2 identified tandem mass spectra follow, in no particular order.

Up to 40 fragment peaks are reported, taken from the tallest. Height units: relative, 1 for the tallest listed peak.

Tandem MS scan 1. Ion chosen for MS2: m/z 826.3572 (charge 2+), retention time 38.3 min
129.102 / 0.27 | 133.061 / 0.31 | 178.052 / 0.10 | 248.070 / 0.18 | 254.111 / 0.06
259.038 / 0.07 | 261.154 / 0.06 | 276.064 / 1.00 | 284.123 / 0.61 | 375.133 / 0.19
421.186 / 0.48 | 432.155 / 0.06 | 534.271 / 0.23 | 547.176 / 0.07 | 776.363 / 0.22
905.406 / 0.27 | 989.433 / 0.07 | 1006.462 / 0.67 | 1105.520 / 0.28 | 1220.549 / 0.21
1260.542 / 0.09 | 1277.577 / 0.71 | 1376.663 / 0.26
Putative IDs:
1. DC[Carbamidomethyl]VGDVTENQIC[Carbamidomethyl]NK - very strong
Source protein: Thrombospondin-1 (THBS1, P07996)
Protein's organism: Homo sapiens
Order not fixed by the main ion series: D1-C2, N9-Q10, N13-K14
Labelled peaks:
129.102 / 0.27 = y1-H2O | 133.061 / 0.31 = none | 178.052 / 0.10 = none | 248.070 / 0.18 = a2 | 254.111 / 0.06 = none
259.038 / 0.07 = none | 261.154 / 0.06 = y2 | 276.064 / 1.00 = b2 | 284.123 / 0.61 = none | 375.133 / 0.19 = b3
421.186 / 0.48 = y3 | 432.155 / 0.06 = b4 | 534.271 / 0.23 = y4 | 547.176 / 0.07 = b5 | 776.363 / 0.22 = y6
905.406 / 0.27 = y7 | 989.433 / 0.07 = y8-NH3 | 1006.462 / 0.67 = y8 | 1105.520 / 0.28 = y9 | 1220.549 / 0.21 = y10
1260.542 / 0.09 = y11-NH3 | 1277.577 / 0.71 = y11 | 1376.663 / 0.26 = y12

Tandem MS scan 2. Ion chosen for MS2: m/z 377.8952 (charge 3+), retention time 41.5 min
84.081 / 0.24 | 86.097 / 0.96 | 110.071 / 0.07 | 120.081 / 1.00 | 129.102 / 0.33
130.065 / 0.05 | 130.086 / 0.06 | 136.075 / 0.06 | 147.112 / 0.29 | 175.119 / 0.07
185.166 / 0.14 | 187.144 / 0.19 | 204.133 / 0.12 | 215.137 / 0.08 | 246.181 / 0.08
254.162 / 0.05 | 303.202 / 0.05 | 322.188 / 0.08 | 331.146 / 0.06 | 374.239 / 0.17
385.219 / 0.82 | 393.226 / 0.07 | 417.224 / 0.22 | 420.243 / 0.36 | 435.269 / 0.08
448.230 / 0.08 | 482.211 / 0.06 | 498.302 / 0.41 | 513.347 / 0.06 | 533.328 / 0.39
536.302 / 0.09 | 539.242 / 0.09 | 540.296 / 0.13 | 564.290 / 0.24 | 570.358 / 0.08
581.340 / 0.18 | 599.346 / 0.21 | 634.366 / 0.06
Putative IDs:
1. RIDITLSSVK - very strong
Source protein: Galectin-3-binding protein (LGALS3BP, Q08380)
Protein's organism: Homo sapiens
Order not fixed by the main ion series: R1-D3
Labelled peaks:
84.081 / 0.24 = K-NH3 immonium | 86.097 / 0.96 = L/I immonium | 110.071 / 0.07 = none | 120.081 / 1.00 = none | 129.102 / 0.33 = y1-H2O
130.065 / 0.05 = none | 130.086 / 0.06 = y1-NH3 | 136.075 / 0.06 = none | 147.112 / 0.29 = y1 | 175.119 / 0.07 = none
185.166 / 0.14 = none | 187.144 / 0.19 = internal IT-CO | 204.133 / 0.12 = none | 215.137 / 0.08 = internal IT | 246.181 / 0.08 = y2
254.162 / 0.05 = none | 303.202 / 0.05 = none | 322.188 / 0.08 = none | 331.146 / 0.06 = none | 374.239 / 0.17 = none
385.219 / 0.82 = b3 | 393.226 / 0.07 = none | 417.224 / 0.22 = none | 420.243 / 0.36 = y4 | 435.269 / 0.08 = none
448.230 / 0.08 = none | 482.211 / 0.06 = none | 498.302 / 0.41 = b4 | 513.347 / 0.06 = none | 533.328 / 0.39 = y5
536.302 / 0.09 = none | 539.242 / 0.09 = none | 540.296 / 0.13 = none | 564.290 / 0.24 = none | 570.358 / 0.08 = none
581.340 / 0.18 = b5-H2O | 599.346 / 0.21 = b5 | 634.366 / 0.06 = none

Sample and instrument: The biological source of the sample is Homo sapiens. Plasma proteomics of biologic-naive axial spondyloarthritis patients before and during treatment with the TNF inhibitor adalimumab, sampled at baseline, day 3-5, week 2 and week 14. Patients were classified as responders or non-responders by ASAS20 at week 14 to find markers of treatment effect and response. Recorded for this sample: material: depleted plasma; time: baseline; treatment: none (pre-treatment); clinical group: axial spondyloarthritis, non-responder. Proteolysis: trypsin. The mass spectrometer was Q Exactive HF.